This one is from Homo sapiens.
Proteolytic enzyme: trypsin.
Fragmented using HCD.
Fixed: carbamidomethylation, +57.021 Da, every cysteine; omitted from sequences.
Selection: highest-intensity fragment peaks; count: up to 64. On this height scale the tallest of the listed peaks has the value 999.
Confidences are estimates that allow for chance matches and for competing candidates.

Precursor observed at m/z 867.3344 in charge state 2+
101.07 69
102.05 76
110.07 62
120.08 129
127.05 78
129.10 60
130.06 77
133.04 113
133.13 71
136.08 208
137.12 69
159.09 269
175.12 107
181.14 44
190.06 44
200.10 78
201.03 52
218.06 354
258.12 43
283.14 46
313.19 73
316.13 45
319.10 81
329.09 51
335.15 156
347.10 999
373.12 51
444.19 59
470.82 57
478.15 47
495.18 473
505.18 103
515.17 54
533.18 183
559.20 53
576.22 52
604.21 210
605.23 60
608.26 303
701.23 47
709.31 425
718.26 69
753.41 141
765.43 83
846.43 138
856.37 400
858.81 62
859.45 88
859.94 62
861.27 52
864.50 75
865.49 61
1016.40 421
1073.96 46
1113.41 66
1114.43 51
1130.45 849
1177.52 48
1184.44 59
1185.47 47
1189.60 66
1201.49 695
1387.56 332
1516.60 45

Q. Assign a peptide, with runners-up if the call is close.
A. CGEWANCFTLCCR, probability 99%

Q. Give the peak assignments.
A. 175.12 y1, 335.15 y2, 495.18 y3, 608.26 y4, 709.31 y5, 856.37 y6, 1016.40 y7, 1130.45 y8, 1201.49 y9, 1387.56 y10, 1516.60 y11, 218.06 b2, 347.10 b3, 533.18 b4, 604.21 b5, 718.26 b6, 478.15 y3-NH3, 1113.41 y8-NH3, 329.09 b3-H2O, 515.17 b4-H2O, 701.23 b6-NH3, 861.27 b7-NH3, 133.04 a1, 190.06 a2, 319.10 a3, 505.18 a4, 576.22 a5, 258.12 internal-WA, 316.13 internal-EW, 444.19 internal-GEWA, 102.05 immonium E, 120.08 immonium F, 159.09 immonium W